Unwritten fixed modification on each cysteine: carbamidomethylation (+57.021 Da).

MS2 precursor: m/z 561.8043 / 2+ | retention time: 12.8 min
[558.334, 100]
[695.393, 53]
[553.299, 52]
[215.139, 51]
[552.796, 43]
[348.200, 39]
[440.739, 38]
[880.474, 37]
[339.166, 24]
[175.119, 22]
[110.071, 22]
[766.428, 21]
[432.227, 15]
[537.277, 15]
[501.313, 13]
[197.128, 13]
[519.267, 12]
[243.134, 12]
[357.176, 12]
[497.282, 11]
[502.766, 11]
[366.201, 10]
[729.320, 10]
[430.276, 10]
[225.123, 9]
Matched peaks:
175.119 y1
430.276 y4
501.313 y5
558.334 y6
695.393 y7
348.200 y7²⁺
766.428 y8
880.474 y9
440.739 y9²⁺
497.282 y10²⁺
243.134 b2
357.176 b3
432.227 y9-NH3²⁺
225.123 b2-H2O
339.166 b3-H2O
215.139 a2
552.796 precursor-H2O²⁺
110.071 immonium H
553.299 precursor-H2O²⁺ isotope
Best match: EINAHGAGVVR
How sure: confident
Calculated mass: 1121.5942 Da
Precursor mass error: -0.1 ppm
Intensity explained: 89%
Bonds covered: 8 of 10
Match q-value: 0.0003
Order not shown by the fragments: G8-V10

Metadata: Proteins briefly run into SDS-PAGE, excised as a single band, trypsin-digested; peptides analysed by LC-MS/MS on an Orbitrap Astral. Recorded for this sample: material: biological traces on historical clothing; extract: SDS-PAGE single band, trypsin digest. The digestion used trypsin. The instrument was Orbitrap Astral.